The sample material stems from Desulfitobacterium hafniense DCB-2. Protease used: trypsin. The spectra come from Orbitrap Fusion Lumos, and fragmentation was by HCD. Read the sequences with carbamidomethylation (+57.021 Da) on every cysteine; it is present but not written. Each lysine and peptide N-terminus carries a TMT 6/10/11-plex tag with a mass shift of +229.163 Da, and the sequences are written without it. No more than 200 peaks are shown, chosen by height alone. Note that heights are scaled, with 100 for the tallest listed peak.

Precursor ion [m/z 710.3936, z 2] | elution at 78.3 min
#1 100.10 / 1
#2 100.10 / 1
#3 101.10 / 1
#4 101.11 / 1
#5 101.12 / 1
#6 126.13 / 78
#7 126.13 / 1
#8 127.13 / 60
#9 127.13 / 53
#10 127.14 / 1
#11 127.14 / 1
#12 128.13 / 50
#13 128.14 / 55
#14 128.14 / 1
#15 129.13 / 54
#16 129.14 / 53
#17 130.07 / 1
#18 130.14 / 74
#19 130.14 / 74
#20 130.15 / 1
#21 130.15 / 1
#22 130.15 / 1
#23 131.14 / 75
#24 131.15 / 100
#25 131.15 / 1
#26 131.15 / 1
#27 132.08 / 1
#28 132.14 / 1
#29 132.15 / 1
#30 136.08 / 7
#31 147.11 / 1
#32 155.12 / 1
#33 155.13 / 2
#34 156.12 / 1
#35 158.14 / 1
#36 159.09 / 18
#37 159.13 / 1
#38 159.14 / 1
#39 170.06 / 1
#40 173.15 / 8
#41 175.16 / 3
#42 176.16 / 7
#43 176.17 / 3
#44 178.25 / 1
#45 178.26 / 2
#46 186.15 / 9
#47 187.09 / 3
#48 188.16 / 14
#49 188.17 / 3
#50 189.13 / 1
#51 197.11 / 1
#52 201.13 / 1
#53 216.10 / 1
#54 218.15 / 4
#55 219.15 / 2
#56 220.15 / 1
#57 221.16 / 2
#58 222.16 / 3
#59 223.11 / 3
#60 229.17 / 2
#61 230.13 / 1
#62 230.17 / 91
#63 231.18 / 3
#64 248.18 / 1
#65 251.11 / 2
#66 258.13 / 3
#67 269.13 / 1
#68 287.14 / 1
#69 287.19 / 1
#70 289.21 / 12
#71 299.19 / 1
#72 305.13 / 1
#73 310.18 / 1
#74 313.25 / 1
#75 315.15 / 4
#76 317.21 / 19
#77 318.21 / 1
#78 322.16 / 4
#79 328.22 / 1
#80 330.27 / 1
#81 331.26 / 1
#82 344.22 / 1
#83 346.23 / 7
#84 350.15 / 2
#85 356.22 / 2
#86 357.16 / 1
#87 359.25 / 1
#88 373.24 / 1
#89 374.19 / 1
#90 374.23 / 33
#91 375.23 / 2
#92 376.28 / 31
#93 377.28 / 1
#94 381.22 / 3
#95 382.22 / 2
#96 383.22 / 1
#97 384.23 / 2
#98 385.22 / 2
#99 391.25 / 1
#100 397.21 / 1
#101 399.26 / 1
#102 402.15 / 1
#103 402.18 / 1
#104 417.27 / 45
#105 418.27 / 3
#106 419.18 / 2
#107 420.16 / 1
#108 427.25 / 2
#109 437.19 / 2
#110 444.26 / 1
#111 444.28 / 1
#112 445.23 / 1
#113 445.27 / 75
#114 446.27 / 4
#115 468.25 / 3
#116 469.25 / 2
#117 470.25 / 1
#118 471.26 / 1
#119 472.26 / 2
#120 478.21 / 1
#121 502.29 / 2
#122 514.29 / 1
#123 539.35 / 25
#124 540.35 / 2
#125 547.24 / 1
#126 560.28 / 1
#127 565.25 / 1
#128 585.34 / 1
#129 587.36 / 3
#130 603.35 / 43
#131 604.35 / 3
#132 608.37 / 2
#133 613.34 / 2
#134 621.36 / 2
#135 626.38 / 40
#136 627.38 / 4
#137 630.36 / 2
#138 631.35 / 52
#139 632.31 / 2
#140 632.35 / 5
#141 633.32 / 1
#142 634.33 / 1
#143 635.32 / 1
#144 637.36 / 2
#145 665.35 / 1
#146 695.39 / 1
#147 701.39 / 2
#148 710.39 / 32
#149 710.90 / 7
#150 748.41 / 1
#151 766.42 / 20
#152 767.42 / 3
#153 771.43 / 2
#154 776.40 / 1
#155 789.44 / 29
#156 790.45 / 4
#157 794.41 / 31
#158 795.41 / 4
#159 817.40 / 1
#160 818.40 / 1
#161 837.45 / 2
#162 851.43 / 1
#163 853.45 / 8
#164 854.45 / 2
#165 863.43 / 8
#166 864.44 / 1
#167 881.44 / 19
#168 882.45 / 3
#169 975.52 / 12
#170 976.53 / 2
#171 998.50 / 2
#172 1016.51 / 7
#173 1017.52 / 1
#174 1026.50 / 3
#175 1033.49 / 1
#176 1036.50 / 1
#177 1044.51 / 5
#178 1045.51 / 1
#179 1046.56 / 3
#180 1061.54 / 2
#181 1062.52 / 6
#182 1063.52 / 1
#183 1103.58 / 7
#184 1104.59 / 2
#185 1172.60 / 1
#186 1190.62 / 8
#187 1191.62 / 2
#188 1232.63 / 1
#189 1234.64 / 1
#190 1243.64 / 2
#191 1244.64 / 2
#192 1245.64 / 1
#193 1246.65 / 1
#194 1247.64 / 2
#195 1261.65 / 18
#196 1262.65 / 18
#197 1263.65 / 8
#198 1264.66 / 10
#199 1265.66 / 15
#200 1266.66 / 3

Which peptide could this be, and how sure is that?
#1 SGAWYSYK (confidence 99%)

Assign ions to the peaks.
126.13 tag reporter
126.13 tag reporter
127.13 tag reporter
127.13 tag reporter
127.14 tag reporter
127.14 tag reporter
128.13 tag reporter
128.14 tag reporter
128.14 tag reporter
129.13 tag reporter
129.14 tag reporter
130.14 tag reporter
130.14 tag reporter
130.15 tag reporter
130.15 tag reporter
131.14 tag reporter
131.15 tag reporter
131.15 tag reporter
136.08 Imm-Y
159.09 Imm-W
223.11 int(YS-CO)
230.13 int(AW-CO)
230.17 tag ion
231.18 tag ion isotope
251.11 int(YS)
258.13 int(AW)
289.21 a1
315.15 int(GAW)
317.21 b1
318.21 b1 isotope
322.16 int(WY-CO)
346.23 a2
350.15 int(WY)
356.22 b2-H2O
359.25 y1-NH3
374.23 b2
375.23 b2 isotope
376.28 y1
377.28 y1 isotope
417.27 a3
418.27 a3 isotope
419.18 int(WYS-H2O)
427.25 b3-H2O
437.19 int(WYS)
445.27 b3
446.27 b3 isotope
478.21 int(GAWY)
539.35 y2
540.35 y2 isotope
603.35 a4
604.35 a4 isotope
608.37 y3-H2O
613.34 b4-H2O
626.38 y3
627.38 y3 isotope
631.35 b4
632.35 b4 isotope
701.39 precursor-H2O^2+
710.39 precursor^2+
710.90 precursor^2+ isotope
766.42 a5
767.42 a5 isotope
771.43 y4-H2O
776.40 b5-H2O
789.44 y4
790.45 y4 isotope
794.41 b5
795.41 b5 isotope
853.45 a6
854.45 a6 isotope
863.43 b6-H2O
864.44 b6-H2O isotope
881.44 b6
882.45 b6 isotope
975.52 y5
976.53 y5 isotope
1016.51 a7
1017.52 a7 isotope
1026.50 b7-H2O
1044.51 b7
1045.51 b7 isotope
1046.56 y6
1103.58 y7
1104.59 y7 isotope